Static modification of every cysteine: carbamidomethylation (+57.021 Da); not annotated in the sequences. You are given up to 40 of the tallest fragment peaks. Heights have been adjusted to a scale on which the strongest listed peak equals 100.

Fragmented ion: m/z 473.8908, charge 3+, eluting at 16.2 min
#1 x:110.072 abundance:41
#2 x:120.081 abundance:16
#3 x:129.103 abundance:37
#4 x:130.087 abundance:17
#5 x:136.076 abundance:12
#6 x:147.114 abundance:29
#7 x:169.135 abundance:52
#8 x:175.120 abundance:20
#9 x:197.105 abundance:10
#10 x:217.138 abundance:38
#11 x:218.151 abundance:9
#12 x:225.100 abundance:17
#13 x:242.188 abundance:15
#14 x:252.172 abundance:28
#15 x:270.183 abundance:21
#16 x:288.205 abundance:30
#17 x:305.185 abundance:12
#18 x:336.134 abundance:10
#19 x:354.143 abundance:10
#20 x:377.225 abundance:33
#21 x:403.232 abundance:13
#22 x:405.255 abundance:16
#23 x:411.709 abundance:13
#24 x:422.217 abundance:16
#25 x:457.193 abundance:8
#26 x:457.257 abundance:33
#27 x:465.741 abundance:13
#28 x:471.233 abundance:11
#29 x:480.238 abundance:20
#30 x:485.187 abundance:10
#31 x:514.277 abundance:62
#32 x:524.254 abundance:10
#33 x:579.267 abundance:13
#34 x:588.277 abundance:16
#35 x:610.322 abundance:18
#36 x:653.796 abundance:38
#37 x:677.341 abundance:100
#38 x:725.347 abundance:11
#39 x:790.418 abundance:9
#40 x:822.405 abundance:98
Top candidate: IMESHPN(+0.98)GTFSAK
Estimated confidence: 0.98
Chemical formula: C61H94N16O21S | Calculated monoisotopic mass: 1418.6500 Da | Backbone bonds with an ion: 9 of 12 | Precursor neutral mass: 1418.651 Da | Residues whose order the peaks leave open: E3-S4, G8-F10
Peak annotations: immonium H at 110.072, immonium F at 120.081, y1-18 at 129.103, y1-17 at 130.087, y1 at 147.114, int(SH-28) at 197.105, a2 at 217.138, y2 at 218.151, int(SH) at 225.100, y3 at 305.185, int(ESH-18) at 336.134, int(ESH) at 354.143, y8^2 at 411.709, y9-18^2 at 471.233, y9^2 at 480.238, int(MESH) at 485.187, y11-18^2 at 579.267, y11^2 at 588.277, y6 at 610.322, y12^2 at 653.796, y7 at 725.347, y8 at 822.405

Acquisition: Species: Homo sapiens. The proteins underwent trypsin digestion. The instrument in this experiment was LTQ Orbitrap; ions were fragmented by HCD.